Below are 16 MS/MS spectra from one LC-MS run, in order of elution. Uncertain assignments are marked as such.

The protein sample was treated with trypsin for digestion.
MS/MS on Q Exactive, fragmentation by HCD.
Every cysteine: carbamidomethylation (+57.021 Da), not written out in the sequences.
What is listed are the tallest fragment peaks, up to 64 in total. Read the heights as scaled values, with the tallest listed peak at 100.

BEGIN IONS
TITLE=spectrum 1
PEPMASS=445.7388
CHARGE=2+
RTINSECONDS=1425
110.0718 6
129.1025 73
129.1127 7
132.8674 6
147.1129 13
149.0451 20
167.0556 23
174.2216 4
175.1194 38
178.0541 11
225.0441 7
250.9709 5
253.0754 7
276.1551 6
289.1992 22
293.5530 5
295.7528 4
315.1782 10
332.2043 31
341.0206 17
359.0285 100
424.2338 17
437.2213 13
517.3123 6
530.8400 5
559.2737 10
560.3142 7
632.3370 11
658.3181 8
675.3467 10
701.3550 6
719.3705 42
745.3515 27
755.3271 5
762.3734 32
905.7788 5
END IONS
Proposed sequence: KSDIDR[Deamidated]R, high
Modified residues: citrullination on R6
Precursor error: +1.5 ppm
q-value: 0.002
Order taken from the database: I4-D5
Peak assignments:
| m/z | ion |
|---|---|
| 129.11 | Imm-R |
| 175.12 | y1 |
| 315.18 | y2-NH3 |
| 332.20 | y2 |
| 437.22 | precursor-NH3²⁺ |
| 559.27 | b5 |
| 560.31 | y4 |
| 658.32 | y5-NH3 |
| 675.35 | y5 |
| 745.35 | y6-NH3 |
| 762.37 | y6 |

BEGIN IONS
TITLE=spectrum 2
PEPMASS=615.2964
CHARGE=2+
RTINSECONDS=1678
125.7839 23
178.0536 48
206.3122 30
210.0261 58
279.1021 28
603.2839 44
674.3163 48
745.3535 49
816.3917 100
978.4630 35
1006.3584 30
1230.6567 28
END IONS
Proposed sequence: GAGEVAAAGAGGEGR, high
Modified residues: none
Precursor error: -1.1 ppm
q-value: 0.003
Order taken from the database: G1-V5, G9-R15
Peak assignments:
| m/z | ion |
|---|---|
| 603.28 | y7 |
| 674.32 | y8 |
| 745.35 | y9 |
| 816.39 | y10 |

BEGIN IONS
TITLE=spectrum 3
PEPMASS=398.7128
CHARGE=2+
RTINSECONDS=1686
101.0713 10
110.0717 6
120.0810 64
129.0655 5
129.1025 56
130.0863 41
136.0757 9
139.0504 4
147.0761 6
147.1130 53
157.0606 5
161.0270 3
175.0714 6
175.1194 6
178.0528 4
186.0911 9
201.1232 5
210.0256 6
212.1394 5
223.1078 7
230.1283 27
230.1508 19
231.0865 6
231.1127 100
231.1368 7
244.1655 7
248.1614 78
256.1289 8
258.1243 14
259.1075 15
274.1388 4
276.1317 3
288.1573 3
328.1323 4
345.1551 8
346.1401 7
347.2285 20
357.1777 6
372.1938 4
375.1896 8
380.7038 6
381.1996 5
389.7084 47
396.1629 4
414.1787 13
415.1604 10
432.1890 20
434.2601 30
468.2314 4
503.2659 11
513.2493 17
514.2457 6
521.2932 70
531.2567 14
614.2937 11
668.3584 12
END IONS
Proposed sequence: QFSSVTK, very high
Modified residues: none
Precursor error: -2.0 ppm
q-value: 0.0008
Order taken from the database: none
Peak assignments:
| m/z | ion |
|---|---|
| 101.07 | a1 |
| 120.08 | Imm-F |
| 129.10 | y1-H2O |
| 130.09 | y1-NH3 |
| 147.08 | int(SS-CO) |
| 147.11 | y1 |
| 157.06 | int(SS-H2O) |
| 175.07 | int(SS) |
| 201.12 | int(VT) |
| 230.15 | y2-H2O |
| 231.14 | y2-NH3 |
| 248.16 | y2 |
| 256.13 | int(SSV-H2O) |
| 258.12 | b2-H2O |
| 259.11 | b2-NH3 |
| 274.14 | int(SSV) |
| 276.13 | b2 |
| 288.16 | int(SVT) |
| 345.16 | b3-H2O |
| 346.14 | b3-NH3 |
| 347.23 | y3 |
| 375.19 | int(SSVT) |
| 389.71 | precursor-H2O²⁺ |
| 432.19 | b4-H2O |
| 434.26 | y4 |
| 521.29 | y5 |
| 531.26 | b5-H2O |
| 668.36 | y6 |

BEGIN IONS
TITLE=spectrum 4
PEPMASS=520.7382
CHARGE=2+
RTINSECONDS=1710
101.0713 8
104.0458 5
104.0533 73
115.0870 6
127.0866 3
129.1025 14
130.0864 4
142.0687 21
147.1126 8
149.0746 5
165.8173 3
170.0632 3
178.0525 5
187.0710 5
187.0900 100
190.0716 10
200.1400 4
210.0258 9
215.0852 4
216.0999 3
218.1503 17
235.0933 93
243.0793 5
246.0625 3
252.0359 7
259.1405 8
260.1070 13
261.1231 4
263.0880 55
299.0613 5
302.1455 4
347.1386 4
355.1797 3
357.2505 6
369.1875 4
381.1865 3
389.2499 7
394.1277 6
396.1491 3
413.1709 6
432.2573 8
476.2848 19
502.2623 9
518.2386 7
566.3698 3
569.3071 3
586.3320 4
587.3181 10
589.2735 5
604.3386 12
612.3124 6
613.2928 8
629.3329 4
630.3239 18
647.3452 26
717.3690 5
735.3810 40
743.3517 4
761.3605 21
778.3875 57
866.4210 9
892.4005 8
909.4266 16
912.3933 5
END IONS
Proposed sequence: MMMQSGR[Deamidated]AK, high
Modified residues: citrullination on R7
Precursor error: +0.5 ppm
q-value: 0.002
Order taken from the database: Q4-S5, G6-R7
Peak assignments:
| m/z | ion |
|---|---|
| 101.07 | Imm-Q |
| 104.05 | Imm-M |
| 129.10 | y1-H2O |
| 130.09 | y1-NH3 |
| 147.11 | y1 |
| 200.14 | y2-H2O |
| 218.15 | y2 |
| 235.09 | a2 |
| 260.11 | int(MQ) |
| 263.09 | b2 |
| 302.15 | int(SGR[Deamidated]) |
| 347.14 | int(MQS) |
| 381.19 | y7-NH3²⁺ |
| 394.13 | b3 |
| 432.26 | y4 |
| 502.26 | y5-NH3 |
| 629.33 | y6-H2O |
| 630.32 | y6-NH3 |
| 647.35 | y6 |
| 761.36 | y7-NH3 |
| 778.39 | y7 |
| 892.40 | y8-NH3 |
| 909.43 | y8 |

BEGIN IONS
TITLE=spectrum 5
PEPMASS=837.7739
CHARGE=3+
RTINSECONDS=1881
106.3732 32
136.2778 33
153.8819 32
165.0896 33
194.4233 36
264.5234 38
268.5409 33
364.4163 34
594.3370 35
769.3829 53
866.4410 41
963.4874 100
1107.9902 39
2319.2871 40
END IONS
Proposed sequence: AQAKPAAAPAAPAAATSTPPPPNNEAK isolated at M+1, low
Peak assignments:
| m/z | ion |
|---|---|
| 594.34 | b14²⁺ |
| 769.38 | y7 |
| 866.44 | y8 |
| 963.49 | y9 |

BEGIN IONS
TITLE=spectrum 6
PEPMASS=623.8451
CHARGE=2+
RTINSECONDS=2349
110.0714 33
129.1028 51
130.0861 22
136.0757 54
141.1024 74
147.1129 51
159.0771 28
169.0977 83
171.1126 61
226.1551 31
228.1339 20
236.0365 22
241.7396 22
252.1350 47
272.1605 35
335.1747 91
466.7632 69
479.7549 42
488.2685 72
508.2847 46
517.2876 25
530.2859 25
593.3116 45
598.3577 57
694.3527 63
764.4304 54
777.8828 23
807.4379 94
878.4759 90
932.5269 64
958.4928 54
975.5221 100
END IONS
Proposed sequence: LGTPALTTR[Deamidated]GMK, high
Modified residues: citrullination on R9
Precursor error: +0.4 ppm
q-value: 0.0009
Order taken from the database: L1-G2, T8-R9, G10-M11
Peak assignments:
| m/z | ion |
|---|---|
| 129.10 | y1-H2O |
| 130.09 | y1-NH3 |
| 141.10 | int(PA-CO) |
| 147.11 | y1 |
| 159.08 | int(GT) |
| 169.10 | int(PA) |
| 171.11 | b2 |
| 272.16 | b3 |
| 335.17 | y3 |
| 479.75 | y9-NH3²⁺ |
| 488.27 | y9²⁺ |
| 593.31 | y5 |
| 694.35 | y6 |
| 807.44 | y7 |
| 878.48 | y8 |
| 975.52 | y9 |

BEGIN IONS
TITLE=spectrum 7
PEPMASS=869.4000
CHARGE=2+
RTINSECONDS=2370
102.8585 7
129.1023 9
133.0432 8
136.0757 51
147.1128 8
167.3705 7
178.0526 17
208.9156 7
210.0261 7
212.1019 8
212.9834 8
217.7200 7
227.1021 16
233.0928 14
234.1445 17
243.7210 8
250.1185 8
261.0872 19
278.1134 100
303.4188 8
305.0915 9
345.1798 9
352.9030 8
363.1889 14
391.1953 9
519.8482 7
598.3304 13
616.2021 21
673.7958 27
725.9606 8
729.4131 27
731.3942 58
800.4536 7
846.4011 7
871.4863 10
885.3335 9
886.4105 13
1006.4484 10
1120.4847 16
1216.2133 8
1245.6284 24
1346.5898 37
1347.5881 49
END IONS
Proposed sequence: YNLPENCDPATVESK isolated at M+1, high
Modified residues: only the fixed ones
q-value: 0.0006
Order taken from the database: Y1-N2, P4-E5, C7-D8, P9-V12
Peak assignments:
| m/z | ion |
|---|---|
| 129.10 | y1-H2O |
| 133.04 | Imm-C(cam) |
| 136.08 | Imm-Y |
| 147.11 | y1 |
| 227.10 | int(PE) |
| 234.14 | y2 |
| 250.12 | a2 |
| 261.09 | b2-NH3 |
| 278.11 | b2 |
| 345.18 | y3-H2O |
| 363.19 | y3 |
| 391.20 | b3 |
| 616.20 | int(PENCD) |
| 673.80 | y12²⁺ |
| 731.39 | y7 |
| 1006.45 | y9 |
| 1120.48 | y10 |
| 1346.59 | y12 |
| 1347.59 | y12 iso1 |

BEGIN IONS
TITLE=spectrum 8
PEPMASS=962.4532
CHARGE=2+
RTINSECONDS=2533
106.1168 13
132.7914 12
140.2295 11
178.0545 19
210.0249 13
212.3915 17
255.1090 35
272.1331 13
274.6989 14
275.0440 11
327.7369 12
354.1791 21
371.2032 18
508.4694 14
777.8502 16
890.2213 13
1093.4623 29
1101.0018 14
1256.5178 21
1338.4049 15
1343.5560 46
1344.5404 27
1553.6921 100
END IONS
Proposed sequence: RN[Deamidated]VPISYSTDEDEIER, moderate
Peak assignments:
| m/z | ion |
|---|---|
| 255.11 | b2-NH3 |
| 272.13 | b2 |
| 354.18 | b3-NH3 |
| 371.20 | b3 |
| 1093.46 | y9 |
| 1256.52 | y10 |
| 1343.56 | y11 |
| 1553.69 | y13 |

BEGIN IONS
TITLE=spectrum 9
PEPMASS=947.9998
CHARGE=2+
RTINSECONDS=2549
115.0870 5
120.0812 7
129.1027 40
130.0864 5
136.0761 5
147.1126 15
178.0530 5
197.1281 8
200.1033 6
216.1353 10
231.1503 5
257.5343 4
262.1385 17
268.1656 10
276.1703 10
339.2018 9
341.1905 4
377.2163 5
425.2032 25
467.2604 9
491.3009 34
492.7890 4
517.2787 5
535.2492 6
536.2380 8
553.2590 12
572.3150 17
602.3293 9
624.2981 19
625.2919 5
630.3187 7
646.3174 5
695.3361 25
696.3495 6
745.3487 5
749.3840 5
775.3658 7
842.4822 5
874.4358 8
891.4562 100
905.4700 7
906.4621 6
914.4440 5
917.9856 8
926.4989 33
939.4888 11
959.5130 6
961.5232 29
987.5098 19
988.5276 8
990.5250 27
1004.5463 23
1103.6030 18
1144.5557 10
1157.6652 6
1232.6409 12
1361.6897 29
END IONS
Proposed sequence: KFTREEIVPVAAQYDK isolated at M+1, high
Modified residues: none
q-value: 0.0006
Order taken from the database: K1-F2, P9-V10
Peak assignments:
| m/z | ion |
|---|---|
| 120.08 | Imm-F |
| 129.10 | y1-H2O |
| 130.09 | y1-NH3 |
| 136.08 | Imm-Y |
| 147.11 | y1 |
| 197.13 | int(VP) |
| 200.10 | int(AQ) |
| 262.14 | y2 |
| 268.17 | int(PVA) |
| 276.17 | b2 |
| 339.20 | int(PVAA) |
| 377.22 | b3 |
| 425.20 | y3 |
| 467.26 | int(PVAAQ) |
| 535.25 | y4-H2O |
| 536.24 | y4-NH3 |
| 553.26 | y4 |
| 624.30 | y5 |
| 695.34 | y6 |
| 874.44 | y8-NH3 |
| 891.46 | y8 |
| 990.53 | y9 |
| 1103.60 | y10 |
| 1232.64 | y11 |
| 1361.69 | y12 |

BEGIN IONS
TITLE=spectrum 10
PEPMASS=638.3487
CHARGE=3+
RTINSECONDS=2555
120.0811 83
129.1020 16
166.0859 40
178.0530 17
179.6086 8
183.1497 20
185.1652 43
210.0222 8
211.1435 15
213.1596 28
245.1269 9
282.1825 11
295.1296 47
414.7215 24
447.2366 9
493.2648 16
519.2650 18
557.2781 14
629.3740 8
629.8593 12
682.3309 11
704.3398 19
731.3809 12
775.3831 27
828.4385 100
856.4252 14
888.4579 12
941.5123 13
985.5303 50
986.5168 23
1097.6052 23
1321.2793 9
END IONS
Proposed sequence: VIVAM[Oxidation]ERGVIPGNLHYK isolated at M+1, moderate
Peak assignments:
| m/z | ion |
|---|---|
| 129.10 | y1-H2O |
| 185.17 | a2 |
| 213.16 | b2 |
| 414.72 | y7²⁺ |
| 447.24 | y3 |
| 519.27 | int(PGNLH) |
| 682.33 | int(PGNLHY) |
| 731.38 | y6 |
| 828.44 | y7 |
| 941.51 | y8 |
| 1097.61 | y10 |

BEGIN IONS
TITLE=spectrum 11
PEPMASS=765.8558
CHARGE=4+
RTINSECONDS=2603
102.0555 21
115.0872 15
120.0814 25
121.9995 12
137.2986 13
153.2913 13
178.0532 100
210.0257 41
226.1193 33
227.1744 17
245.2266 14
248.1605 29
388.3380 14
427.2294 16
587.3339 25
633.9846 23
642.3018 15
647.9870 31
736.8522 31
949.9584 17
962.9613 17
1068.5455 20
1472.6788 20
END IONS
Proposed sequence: VDN[Deamidated]SSLTGESEPQSRGAEFTHENPLETK, very low; or VDNSSLTGESEPQSRGAEFTHEN[Deamidated]PLETK, very low; or VDNSSLTGESEPQ[Deamidated]SRGAEFTHENPLETK, very low
Peak assignments under the best match:
| m/z | ion |
|---|---|
| 102.06 | Imm-E |
| 120.08 | Imm-F |
| 248.16 | y2 |
| 587.33 | y5 |
| 736.85 | y13²⁺ |
| 1068.55 | y9 |
| 1472.68 | y13 |

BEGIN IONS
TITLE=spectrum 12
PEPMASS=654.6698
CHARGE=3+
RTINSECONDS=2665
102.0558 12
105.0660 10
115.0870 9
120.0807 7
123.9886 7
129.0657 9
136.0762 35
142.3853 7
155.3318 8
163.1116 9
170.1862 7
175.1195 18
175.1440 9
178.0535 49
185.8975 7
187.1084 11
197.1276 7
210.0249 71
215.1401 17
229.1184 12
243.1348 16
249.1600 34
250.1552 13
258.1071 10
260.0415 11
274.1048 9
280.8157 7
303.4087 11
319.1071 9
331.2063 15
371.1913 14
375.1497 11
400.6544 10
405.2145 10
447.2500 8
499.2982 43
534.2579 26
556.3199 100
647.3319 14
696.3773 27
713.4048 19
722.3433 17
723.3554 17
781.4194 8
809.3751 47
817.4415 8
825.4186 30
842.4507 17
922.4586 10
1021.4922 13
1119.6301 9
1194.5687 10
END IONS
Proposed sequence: YIQEITSADVERGPAGVR isolated at M+1, low
Peak assignments:
| m/z | ion |
|---|---|
| 102.06 | Imm-E |
| 136.08 | Imm-Y |
| 175.12 | y1 |
| 249.16 | a2 |
| 250.16 | y5²⁺ |
| 274.10 | int(SAD) |
| 331.21 | y3 |
| 371.19 | int(IQE) |
| 375.15 | int(TSAD) |
| 405.21 | b3 |
| 499.30 | y5 |
| 534.26 | b4 |
| 556.32 | y6 |
| 647.33 | b5 |
| 723.36 | b13-NH3²⁺ |
| 1021.49 | b9 |

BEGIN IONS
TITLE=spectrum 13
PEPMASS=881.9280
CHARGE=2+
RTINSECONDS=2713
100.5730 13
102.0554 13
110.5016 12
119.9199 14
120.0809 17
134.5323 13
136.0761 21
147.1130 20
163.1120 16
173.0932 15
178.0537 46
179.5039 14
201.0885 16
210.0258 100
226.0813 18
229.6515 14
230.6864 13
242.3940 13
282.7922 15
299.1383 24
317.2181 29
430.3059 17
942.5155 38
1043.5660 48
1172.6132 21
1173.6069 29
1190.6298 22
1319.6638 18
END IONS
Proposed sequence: EAENFETN[Deamidated]SNPVIAVK, low; or EAENFETNSN[Deamidated]PVIAVK, very low
Peak assignments under the best match:
| m/z | ion |
|---|---|
| 102.06 | a1 |
| 120.08 | Imm-F |
| 147.11 | y1 |
| 173.09 | a2 |
| 201.09 | b2 |
| 317.22 | y3 |
| 430.31 | y4 |
| 942.52 | y9 |
| 1043.57 | y10 |
| 1172.61 | y11 |
| 1173.61 | y11 iso1 |
| 1319.66 | y12 |

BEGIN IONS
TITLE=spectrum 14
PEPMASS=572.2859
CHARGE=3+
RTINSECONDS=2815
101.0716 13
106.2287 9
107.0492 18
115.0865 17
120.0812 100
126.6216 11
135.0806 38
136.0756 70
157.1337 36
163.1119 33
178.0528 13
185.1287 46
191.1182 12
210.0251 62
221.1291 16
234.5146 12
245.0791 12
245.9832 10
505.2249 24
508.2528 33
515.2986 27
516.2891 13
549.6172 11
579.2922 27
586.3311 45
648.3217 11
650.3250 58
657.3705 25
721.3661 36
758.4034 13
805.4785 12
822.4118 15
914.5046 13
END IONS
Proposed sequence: LASSAIDAYTAAAVM[Oxidation]SR isolated at M+1, high
Modified residues: oxidation on M15
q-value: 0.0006
Order taken from the database: L1-A2, S3-Y9, V14-R17
Peak assignments:
| m/z | ion |
|---|---|
| 136.08 | Imm-Y |
| 157.13 | a2 |
| 185.13 | b2 |
| 508.25 | y4 |
| 579.29 | y5 |
| 586.33 | y6-CH4SO |
| 650.33 | y6 |
| 657.37 | y7-CH4SO |
| 721.37 | y7 |
| 822.41 | y8 |

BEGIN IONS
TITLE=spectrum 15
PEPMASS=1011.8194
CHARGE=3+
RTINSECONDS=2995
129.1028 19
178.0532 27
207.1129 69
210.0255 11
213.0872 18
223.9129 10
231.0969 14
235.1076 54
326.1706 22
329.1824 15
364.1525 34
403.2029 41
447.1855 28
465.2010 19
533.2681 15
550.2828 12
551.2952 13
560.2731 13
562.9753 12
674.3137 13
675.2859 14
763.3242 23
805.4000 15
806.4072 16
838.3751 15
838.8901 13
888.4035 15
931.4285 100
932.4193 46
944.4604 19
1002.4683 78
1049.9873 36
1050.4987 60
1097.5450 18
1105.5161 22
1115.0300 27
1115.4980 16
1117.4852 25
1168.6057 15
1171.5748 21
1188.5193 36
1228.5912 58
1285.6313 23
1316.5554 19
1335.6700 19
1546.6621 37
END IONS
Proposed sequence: SFETLNIEPDIVKTEQ[Deamidated]ADAPATSGDNNR, moderate
Peak assignments:
| m/z | ion |
|---|---|
| 207.11 | a2 |
| 213.09 | int(PD) |
| 231.10 | int(ET) |
| 235.11 | b2 |
| 326.17 | int(PDI) |
| 329.18 | int(TLN) |
| 364.15 | b3 |
| 403.20 | y3 |
| 447.19 | b4-H2O |
| 465.20 | b4 |
| 560.27 | b5-H2O |
| 674.31 | b6-H2O |
| 675.29 | b6-NH3 |
| 763.32 | y7 |
| 805.40 | b7 |
| 806.41 | b7 iso1 |
| 838.38 | y16²⁺ |
| 931.43 | y9 |
| 944.46 | y18²⁺ |
| 1002.47 | y10 |
| 1050.50 | y20²⁺ |
| 1115.03 | y21²⁺ |
| 1117.49 | y11 |
| 1171.57 | y22²⁺ |
| 1188.52 | y12 |
| 1228.59 | y23²⁺ |
| 1335.67 | y25²⁺ |

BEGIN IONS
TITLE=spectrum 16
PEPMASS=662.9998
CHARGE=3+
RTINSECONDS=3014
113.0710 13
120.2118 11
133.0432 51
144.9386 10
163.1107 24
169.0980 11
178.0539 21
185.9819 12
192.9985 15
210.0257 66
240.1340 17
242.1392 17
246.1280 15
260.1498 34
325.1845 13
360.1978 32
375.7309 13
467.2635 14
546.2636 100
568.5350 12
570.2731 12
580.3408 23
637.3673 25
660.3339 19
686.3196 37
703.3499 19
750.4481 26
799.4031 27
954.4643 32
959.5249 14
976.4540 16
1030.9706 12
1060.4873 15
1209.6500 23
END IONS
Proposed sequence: APAAGVLGLCTCLRGEAGGR isolated at M+1, moderate
Peak assignments:
| m/z | ion |
|---|---|
| 133.04 | Imm-C(cam) |
| 169.10 | b2 |
| 240.13 | b3 |
| 360.20 | y4 |
| 467.26 | b6 |
| 546.26 | y6 |
| 580.34 | b7 |
| 637.37 | b8 |
| 750.45 | b9 |